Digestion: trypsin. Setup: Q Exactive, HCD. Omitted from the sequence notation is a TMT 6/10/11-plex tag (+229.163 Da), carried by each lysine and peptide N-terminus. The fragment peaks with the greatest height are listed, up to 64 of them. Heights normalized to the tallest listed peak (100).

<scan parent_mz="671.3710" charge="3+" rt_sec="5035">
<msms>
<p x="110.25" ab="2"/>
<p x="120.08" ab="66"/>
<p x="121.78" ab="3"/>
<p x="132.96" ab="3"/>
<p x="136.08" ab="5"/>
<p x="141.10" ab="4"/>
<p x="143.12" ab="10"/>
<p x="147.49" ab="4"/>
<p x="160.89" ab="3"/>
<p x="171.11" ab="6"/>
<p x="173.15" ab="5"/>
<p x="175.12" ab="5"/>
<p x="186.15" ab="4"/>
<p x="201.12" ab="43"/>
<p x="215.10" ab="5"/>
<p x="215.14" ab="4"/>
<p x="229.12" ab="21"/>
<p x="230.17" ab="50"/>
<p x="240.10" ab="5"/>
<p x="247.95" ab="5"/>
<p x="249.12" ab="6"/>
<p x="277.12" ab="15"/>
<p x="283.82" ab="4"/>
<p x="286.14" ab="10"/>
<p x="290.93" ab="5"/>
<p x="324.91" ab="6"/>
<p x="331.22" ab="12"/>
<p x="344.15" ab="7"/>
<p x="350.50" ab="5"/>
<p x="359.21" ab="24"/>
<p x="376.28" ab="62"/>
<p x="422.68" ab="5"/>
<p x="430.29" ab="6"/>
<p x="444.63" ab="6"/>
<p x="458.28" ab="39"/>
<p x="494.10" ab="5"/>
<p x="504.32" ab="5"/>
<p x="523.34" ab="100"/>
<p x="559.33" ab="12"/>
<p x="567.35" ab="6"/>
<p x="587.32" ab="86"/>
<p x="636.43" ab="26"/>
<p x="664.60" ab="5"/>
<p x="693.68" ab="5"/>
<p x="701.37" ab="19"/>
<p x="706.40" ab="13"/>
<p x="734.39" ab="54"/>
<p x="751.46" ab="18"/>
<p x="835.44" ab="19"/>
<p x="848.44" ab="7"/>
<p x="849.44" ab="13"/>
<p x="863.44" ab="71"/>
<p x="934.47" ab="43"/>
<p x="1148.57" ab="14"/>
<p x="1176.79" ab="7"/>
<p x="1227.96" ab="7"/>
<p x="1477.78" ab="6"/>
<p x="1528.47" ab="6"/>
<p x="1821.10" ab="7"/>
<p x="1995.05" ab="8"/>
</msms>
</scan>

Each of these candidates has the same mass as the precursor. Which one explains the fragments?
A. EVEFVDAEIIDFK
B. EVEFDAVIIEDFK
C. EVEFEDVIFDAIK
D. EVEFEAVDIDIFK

The answer is D, EVEFEAVDIDIFK. b and y ions matched: 8 for A, 6 for B, 6 for C and 11 for D.

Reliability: 0.99
Assigned peaks: 376.28 = y1; 523.34 = y2; 636.43 = y3; 751.46 = y4; 359.21 = b1; 458.28 = b2; 587.32 = b3; 734.39 = b4; 863.44 = b5; 934.47 = b6; 1148.57 = b8; 331.22 = a1; 430.29 = a2; 559.33 = a3; 706.40 = a4; 835.44 = a5; 143.12 = AV-28 internal; 171.11 = AV internal; 201.12 = VE-28 internal; 215.10 = VD internal; 229.12 = VE internal; 249.12 = EF-28 internal; 277.12 = EF internal; 286.14 = AVD internal; 344.15 = DID internal; 120.08 = F immonium; 230.17 = intact tag